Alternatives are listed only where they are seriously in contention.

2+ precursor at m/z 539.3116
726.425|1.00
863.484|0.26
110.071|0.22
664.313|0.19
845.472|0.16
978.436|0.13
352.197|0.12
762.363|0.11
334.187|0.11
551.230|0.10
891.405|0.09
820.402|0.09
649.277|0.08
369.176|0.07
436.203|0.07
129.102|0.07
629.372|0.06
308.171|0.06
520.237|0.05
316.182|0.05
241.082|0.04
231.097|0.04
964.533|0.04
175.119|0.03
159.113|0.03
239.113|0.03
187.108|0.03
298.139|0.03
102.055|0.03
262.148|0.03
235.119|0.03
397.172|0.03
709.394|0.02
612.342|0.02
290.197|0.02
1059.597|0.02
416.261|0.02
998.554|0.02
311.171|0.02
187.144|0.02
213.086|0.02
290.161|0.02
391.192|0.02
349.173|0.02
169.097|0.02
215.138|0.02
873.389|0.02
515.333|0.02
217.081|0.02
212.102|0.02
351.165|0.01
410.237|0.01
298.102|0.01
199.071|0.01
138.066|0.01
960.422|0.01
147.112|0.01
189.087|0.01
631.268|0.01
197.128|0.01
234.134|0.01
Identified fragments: y1 +R (175.119), y4 +VAA (416.261), y5 +V (515.333), y6 +N (629.372), y7 +P (726.425), y8 +H (863.484), y9 +T (964.533), b2 +LT (215.138), b3 +H (352.197), y6-NH3 (612.342), y7-NH3 (709.394), b2-H2O (197.128), b3-H2O (334.187), a2 (187.144), PN internal (212.102), HP internal (235.119), TH internal (239.113), PNV internal (311.171), PNVV internal (410.237), H immonium (110.071)
Match: LTHPNVVAAR, 99%
Monoisotopic mass: 1076.6091 Da | Intensity explained: 53% | Observed mass: 1076.609 Da | Residues whose order the peaks leave open: V7-A9
Probably co-isolated: VSELEEESR [z=2] - b2 (187.108), y2 (262.148), y3 (391.192), y4 (520.237), y5 (649.277), y6 (762.363), y7 (891.405), y8 (978.436)

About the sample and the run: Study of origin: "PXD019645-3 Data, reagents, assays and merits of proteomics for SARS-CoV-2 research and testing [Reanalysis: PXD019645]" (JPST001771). Conditions of this sample: material: cells. Proteins were cut into peptides with trypsin. For these measurements the instrument was Orbitrap Fusion Lumos.